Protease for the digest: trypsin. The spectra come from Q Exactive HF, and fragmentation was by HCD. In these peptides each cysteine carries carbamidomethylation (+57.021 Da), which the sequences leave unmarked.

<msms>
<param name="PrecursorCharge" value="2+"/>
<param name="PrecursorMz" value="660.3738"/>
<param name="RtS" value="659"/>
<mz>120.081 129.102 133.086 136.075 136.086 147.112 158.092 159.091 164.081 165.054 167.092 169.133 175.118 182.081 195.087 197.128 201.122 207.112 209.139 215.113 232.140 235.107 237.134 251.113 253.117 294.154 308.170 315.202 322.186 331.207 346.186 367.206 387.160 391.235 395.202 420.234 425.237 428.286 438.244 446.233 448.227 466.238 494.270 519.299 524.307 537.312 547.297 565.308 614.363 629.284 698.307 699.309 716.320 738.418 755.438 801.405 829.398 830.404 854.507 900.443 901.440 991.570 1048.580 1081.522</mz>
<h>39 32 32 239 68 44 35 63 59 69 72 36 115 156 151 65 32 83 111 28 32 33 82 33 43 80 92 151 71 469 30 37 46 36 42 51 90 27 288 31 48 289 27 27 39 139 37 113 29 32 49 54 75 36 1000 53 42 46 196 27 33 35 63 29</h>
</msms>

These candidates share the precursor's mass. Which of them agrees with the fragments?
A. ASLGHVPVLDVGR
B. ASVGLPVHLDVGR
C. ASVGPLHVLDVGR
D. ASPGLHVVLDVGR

A, that is, ASLGHVPVLDVGR. Matched b and y ions by option: 10 for A, 4 for B, 4 for C and 4 for D.

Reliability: 99%
Peak annotations: 175.118 is y1; 232.140 is y2; 331.207 is y3; 446.233 is y4; 755.438 is y7; 854.507 is y8; 991.570 is y9; 1048.580 is y10; 466.238 is b5; 565.308 is b6; 158.092 is y1-NH3; 215.113 is y2-NH3; 738.418 is y7-NH3; 448.227 is b5-H2O; 547.297 is b6-H2O; 438.244 is a5; 537.312 is a6; 167.092 is internal GH-CO; 169.133 is internal VP-CO; 195.087 is internal GH; 197.128 is internal VP; 201.122 is internal SL; 209.139 is internal HV-CO; 237.134 is internal HV; 294.154 is internal GHV; 308.170 is internal LGH; 395.202 is internal SLGH; 425.237 is internal PVLD; 524.307 is internal PVLDV